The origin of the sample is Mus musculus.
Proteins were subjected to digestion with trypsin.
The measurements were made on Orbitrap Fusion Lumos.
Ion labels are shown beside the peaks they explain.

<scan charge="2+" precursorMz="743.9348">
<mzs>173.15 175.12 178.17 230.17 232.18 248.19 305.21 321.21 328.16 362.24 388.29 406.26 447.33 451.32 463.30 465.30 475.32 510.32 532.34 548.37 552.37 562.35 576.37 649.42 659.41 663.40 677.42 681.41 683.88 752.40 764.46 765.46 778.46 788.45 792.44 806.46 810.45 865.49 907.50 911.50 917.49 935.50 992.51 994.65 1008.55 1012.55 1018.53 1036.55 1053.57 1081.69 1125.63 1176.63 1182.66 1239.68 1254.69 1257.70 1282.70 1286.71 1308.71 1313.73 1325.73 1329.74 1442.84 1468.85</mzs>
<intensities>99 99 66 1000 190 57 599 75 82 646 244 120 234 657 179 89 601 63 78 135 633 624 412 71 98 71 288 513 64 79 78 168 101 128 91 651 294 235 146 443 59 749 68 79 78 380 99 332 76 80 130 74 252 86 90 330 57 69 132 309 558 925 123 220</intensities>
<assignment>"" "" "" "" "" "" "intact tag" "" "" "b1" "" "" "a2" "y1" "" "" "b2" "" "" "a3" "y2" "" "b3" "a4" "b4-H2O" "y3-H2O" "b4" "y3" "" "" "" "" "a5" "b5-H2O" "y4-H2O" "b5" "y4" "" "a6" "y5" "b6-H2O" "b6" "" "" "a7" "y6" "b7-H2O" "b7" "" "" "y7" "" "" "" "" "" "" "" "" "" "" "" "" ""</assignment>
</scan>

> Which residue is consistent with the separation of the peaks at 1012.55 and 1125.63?
The interval measures 113.08 and matches leucine or isoleucine (L/I), residue mass 113.08.

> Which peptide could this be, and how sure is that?
1) (tmtpro)-GLTTEETK(tmtpro) | very high

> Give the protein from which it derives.
Putative monooxygenase p33MONOX (P33monox, Q9DBN4), residues 137 to 144 (other genes whose proteins hold it: 1).

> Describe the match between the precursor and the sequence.
The calculated m/z is 743.9341, so the error is +1.0 ppm.

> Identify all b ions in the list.
b1, b2, b3, b4, b5, b6 and b7.

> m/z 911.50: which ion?
The ion observed at m/z 911.50 is y5. It represents the last 5 residues (TEETK), charge 1+.